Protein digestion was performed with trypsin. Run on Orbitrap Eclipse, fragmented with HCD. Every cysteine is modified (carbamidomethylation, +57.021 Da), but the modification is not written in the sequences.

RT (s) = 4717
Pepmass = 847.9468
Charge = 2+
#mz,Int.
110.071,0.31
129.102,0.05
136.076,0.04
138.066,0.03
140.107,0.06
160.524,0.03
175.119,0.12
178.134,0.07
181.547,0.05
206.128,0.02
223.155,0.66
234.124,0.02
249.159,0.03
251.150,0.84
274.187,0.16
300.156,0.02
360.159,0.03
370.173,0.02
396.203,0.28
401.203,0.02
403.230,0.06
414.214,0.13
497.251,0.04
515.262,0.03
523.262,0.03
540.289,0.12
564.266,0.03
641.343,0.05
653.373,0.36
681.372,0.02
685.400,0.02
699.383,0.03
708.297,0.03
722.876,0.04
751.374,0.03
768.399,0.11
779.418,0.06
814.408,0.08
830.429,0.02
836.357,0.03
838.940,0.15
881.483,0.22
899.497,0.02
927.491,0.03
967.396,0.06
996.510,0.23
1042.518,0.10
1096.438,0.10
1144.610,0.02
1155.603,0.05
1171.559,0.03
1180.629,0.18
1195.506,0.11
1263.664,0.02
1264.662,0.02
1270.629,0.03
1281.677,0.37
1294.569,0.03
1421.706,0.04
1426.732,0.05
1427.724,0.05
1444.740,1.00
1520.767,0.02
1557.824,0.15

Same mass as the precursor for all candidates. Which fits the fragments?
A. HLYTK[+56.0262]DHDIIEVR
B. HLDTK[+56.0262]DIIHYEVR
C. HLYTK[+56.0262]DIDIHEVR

C
The b and y ions that match come to 19 for A, 10 for B and 25 for C.

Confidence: fairly confident
Ion assignments: 175.119 y1 | 274.187 y2 | 403.230 y3 | 540.289 y4 | 653.373 y5 | 768.399 y6 | 881.483 y7 | 996.510 y8 | 1180.629 y9 | 1281.677 y10 | 641.343 y10++ | 1444.740 y11 | 722.876 y11++ | 1557.824 y12 | 779.418 y12++ | 251.150 b2 | 414.214 b3 | 515.262 b4 | 699.383 b5 | 814.408 b6 | 927.491 b7 | 1042.518 b8 | 1155.603 b9 | 1421.706 b11 | 1520.767 b12 | 523.262 y4-NH3 | 751.374 y6-NH3 | 1263.664 y10-H2O | 1264.662 y10-NH3 | 1426.732 y11-H2O | 1427.724 y11-NH3 | 396.203 b3-H2O | 497.251 b4-H2O | 681.372 b5-H2O | 223.155 a2 | 899.497 a7 | 838.940 p-H2O++ | 300.156 internal K[+56.0262]D | 401.203 internal TK[+56.0262]D | 564.266 internal YTK[+56.0262]D | 110.071 immonium H | 136.076 immonium Y